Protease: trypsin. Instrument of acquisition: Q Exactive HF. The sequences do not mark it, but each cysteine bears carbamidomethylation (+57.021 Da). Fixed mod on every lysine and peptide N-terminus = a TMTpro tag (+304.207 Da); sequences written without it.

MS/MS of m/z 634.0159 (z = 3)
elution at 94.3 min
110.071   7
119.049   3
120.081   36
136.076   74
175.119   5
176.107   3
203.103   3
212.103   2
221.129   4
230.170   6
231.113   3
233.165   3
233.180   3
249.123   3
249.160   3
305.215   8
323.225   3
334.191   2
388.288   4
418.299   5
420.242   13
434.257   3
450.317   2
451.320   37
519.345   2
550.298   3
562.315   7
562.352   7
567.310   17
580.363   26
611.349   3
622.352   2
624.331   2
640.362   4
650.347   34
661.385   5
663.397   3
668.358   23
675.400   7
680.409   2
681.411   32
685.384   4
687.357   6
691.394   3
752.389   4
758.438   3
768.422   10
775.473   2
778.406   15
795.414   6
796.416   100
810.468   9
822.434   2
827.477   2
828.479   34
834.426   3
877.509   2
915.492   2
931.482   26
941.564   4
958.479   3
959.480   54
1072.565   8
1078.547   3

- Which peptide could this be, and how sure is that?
  DFTQYIFTEK (0.99)

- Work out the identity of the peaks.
  b4 796.416 | immonium Y 136.076 | b5 959.480 | y1 451.320 | immonium F 120.081 | y4 828.479 | b3-H2O 650.347 | y3 681.411 | a5 931.482 | y2 580.363 | b3 668.358 | b2 567.310 | b4-H2O 778.406 | b1 420.242 | a4 768.422 | y4-H2O 810.468 | tag ion 305.215 | b6 1072.565 | y2-H2O 562.352 | int(FT-CO) 221.129 | y5 941.564 | a3 640.362 | int(FT-H2O) 231.113 | int(FT) 249.123 | y3-H2O 663.397

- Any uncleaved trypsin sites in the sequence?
  The peptide contains none.

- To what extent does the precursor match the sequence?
  By calculation the m/z is 634.0164, which means an error of -0.9 ppm.